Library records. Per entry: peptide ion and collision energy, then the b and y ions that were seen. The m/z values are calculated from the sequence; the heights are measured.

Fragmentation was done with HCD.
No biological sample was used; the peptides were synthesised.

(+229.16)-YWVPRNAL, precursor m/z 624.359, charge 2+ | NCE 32
132.102	4 y1+
203.139	6 y2+
317.182	3 y3+
393.234	45 b1+
466.271	43 b5++
473.283	2 y4+
523.293	22 b6++
558.811	21 b7++
570.336	37 y5+
579.313	41 b2+
669.404	17 y6+
678.381	100 b3+
775.434	2 b4+
855.484	40 y7+

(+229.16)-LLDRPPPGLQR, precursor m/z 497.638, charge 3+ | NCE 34
175.119	26 y1+
285.672	3 y5++
303.178	1 y2+
334.198	15 y6++
343.254	9 b1+
364.237	100 b4++
382.724	25 y7++
412.763	3 b5++
456.338	12 b2+
460.775	43 y8++
473.283	6 y4+
518.288	2 y9++
538.327	22 b8++
570.336	30 y5+
571.365	33 b3+
574.830	7 y10++
594.869	25 b9++
658.898	27 b10++
667.389	58 y6+
727.466	6 b4+
764.441	58 y7+

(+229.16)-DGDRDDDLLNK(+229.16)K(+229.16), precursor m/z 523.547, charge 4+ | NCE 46
337.177	9 b4++
345.197	100 b1+
367.270	7 y2++
376.276	73 y1+
394.690	21 b5++
402.219	11 b2+
424.292	22 y3++
452.204	40 b6++
480.834	28 y4++
509.717	68 b7++
517.246	43 b3+
525.647	5 y9+++
537.376	19 y5++
566.259	6 b8++
582.997	6 y11+++
594.889	14 y6++
652.403	7 y7++
709.916	9 y8++
1018.427	8 b7+
1358.639	5 b10+

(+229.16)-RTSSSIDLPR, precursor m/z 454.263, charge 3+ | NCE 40
175.119	87 y1+
193.639	6 b1++
244.163	2 b2++
272.172	27 y2+
287.679	3 b3++
331.195	2 b4++
374.711	16 b5++
385.256	65 y3+
431.253	8 b6++
487.319	2 b2+
488.767	100 b7++
500.283	35 y4+
545.309	3 b8++
613.367	9 y5+
661.383	3 b4+
700.399	10 y6+
748.415	9 b5+
787.431	5 y7+
861.499	2 b6+
874.463	5 y8+
975.511	4 y9+
976.526	16 b7+

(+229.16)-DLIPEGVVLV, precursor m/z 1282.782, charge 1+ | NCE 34
345.197	27 b1+
458.281	84 b2+
571.365	100 b3+
668.418	2 b4+
712.424	8 y7+
797.461	8 b5+
854.482	12 b6+
953.551	14 b7+
1052.619	9 b8+
1165.703	3 b9+